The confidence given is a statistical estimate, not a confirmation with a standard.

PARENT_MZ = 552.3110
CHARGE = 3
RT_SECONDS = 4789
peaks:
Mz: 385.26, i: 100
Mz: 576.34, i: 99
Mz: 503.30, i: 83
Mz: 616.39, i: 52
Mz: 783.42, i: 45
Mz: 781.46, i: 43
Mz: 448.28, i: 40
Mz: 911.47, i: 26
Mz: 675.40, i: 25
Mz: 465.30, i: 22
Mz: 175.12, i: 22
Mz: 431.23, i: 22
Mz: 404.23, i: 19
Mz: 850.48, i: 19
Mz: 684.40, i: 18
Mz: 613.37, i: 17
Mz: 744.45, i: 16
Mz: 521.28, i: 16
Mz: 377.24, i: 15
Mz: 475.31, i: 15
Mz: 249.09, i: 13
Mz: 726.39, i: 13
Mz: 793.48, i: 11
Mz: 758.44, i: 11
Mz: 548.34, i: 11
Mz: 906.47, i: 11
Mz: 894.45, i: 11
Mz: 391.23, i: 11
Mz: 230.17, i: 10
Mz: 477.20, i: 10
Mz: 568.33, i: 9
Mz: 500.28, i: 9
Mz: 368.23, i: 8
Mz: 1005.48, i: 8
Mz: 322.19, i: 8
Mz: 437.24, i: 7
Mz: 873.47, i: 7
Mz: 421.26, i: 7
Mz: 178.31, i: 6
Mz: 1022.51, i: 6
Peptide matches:
1. [TMT6plex]-SSVLQQGGTFVFR: 0.99
Mass error: +4.2 ppm; Explained intensity: 38%; Neutral mass: 1653.911 Da
Peaks accounted for: y1 175.12; y2 322.19; y3 421.26; y4 568.33; y6 726.39; y7 783.42; y8 911.47; b2 404.23; b3 503.30; b4 616.39; b5 744.45; y8-NH3 894.45; y9-NH3 1022.51; a3 475.31; intact tag 230.17

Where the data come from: The sample under study is from Arabidopsis thaliana. Seedlings lysed in urea/SDS buffer, FASP digestion, TMT6 labelling, offline pre-fractionation on Ultimate 3000, nano-LC-MS/MS on Orbitrap Fusion Lumos with EASY-nLC; Proteome Discoverer 2.1 and Scaffold Q+. Digestion was done with trypsin. Spectra were recorded on Orbitrap Fusion Lumos using HCD fragmentation.